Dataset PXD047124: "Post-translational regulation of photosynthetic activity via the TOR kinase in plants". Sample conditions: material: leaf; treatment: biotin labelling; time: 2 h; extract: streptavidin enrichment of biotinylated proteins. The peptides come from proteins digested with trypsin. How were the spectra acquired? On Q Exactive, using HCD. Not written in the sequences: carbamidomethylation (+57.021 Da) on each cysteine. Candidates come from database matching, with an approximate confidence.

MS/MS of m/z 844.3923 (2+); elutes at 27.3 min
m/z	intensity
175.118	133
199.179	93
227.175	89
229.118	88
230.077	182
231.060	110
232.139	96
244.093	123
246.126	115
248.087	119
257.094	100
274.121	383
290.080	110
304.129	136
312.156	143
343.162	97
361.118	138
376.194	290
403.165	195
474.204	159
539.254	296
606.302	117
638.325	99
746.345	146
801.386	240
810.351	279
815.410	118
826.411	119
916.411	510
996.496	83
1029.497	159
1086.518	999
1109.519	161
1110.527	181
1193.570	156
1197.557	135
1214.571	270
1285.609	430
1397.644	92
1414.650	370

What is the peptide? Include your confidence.
LCEAQGIDYVYGSGR [99%]

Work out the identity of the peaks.
1086.518 is y10 | 916.411 is y8 | 1285.609 is y12 | 274.121 is b2 | 1414.650 is y13 | 539.254 is y5 | 376.194 is y4 | 1214.571 is y11 | 801.386 is y7 | 403.165 is b3 | 474.204 is b4 | 1029.497 is y9 | 361.118 is int(CEA) | 1197.557 is y11-17 | 175.118 is y1 | 246.126 is a2 | 290.080 is int(CE) | 638.325 is y6 | 232.139 is y2 | 1397.644 is y13-17 | 229.118 is int(ID)